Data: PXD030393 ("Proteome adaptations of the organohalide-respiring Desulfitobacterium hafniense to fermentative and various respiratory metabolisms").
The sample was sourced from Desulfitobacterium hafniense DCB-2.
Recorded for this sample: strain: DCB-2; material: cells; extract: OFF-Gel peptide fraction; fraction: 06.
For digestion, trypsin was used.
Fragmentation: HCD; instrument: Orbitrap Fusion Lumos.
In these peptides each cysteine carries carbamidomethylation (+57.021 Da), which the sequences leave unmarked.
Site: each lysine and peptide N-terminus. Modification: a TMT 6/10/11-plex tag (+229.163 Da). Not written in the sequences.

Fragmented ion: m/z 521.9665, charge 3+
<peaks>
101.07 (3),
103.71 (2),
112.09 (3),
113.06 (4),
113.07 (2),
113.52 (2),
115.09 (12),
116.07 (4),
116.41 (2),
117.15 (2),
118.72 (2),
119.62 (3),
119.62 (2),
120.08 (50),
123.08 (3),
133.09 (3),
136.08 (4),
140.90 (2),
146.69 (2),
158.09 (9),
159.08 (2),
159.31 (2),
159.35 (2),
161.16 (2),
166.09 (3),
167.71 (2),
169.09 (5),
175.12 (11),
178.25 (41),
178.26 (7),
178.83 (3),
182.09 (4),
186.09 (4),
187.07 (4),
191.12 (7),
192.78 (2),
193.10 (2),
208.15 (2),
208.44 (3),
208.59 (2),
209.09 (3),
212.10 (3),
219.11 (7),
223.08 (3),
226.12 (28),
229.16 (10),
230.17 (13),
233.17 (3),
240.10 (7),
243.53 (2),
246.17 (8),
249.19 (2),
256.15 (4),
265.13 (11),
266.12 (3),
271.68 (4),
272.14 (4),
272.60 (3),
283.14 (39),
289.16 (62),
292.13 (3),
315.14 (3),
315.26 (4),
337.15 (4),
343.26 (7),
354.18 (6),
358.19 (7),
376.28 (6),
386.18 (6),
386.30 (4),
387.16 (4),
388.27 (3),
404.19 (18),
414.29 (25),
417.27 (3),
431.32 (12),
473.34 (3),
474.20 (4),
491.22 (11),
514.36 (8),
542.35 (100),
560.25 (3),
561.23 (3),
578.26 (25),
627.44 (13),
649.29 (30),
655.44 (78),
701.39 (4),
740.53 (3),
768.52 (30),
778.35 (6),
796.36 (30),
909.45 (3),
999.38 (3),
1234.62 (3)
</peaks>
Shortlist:
  LAQLLFASSN[Deamidated]GGR, almost certain
Chemical formula: C66[13C]4H115N18[15N]O21
Matched intensity: 64%
Bonds covered: 11 of 12
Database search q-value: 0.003
Precursor neutral mass: 1562.878 Da
Peak assignments:
101.07	imm Q
112.09	imm R-NH3
120.08	imm F
158.09	y1-NH3
159.08	AS internal
175.12	y1
191.12	FA-CO internal
219.11	FA internal
230.17	whole tag
272.14	y3-NH3
289.16	y3
315.26	a1
343.26	b1
386.18	y4-H2O
386.30	a2
387.16	y4-NH3
404.19	y4
414.29	b2
474.20	y5-NH3
491.22	y5
514.36	a3
542.35	b3
560.25	y6-H2O
561.23	y6-NH3
578.26	y6
627.44	a4
649.29	y7
655.44	b4
740.53	a5
768.52	b5
778.35	y8-H2O
796.36	y8
909.45	y9